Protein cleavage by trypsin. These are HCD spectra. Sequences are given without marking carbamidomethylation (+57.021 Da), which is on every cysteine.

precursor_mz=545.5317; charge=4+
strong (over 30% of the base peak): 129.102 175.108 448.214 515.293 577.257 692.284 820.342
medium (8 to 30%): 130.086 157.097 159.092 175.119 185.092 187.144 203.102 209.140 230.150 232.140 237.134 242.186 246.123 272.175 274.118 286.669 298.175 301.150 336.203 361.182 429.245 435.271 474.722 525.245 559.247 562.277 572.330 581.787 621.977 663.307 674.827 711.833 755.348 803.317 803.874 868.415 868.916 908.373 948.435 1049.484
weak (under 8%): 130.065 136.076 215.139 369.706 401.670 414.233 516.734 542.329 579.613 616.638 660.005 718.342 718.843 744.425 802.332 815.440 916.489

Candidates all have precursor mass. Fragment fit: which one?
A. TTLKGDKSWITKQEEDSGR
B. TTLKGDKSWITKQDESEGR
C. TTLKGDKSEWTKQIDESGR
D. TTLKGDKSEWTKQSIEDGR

The answer is B, TTLKGDKSWITKQDESEGR.

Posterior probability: 99%
Explained peaks:
692.28  y6
820.34  y7
448.21  y4
515.29  internal KSWI
175.11  a2
577.26  y5
232.14  y2
525.25  y9++
230.15  internal TK
1049.48  y9
185.09  b2-H2O
474.72  y8++
159.09  immonium W
581.79  y10++
203.10  b2
803.32  y7-NH3
868.92  y15++ isotope
948.44  y8
187.14  internal TL-CO
175.12  y1
246.12  internal SW-CO
274.12  internal SW
621.98  y16+++
868.42  y15++
298.18  b3-H2O
242.19  internal LK
674.83  y11++
361.18  y3
559.25  y5-H2O
301.15  internal KGD
429.25  internal KGDK
718.84  y12++ isotope
802.33  y7-H2O
718.34  y12++
401.67  y7-H2O++
744.43  b7
215.14  internal TL
414.23  internal LKGD
516.73  y9-NH3++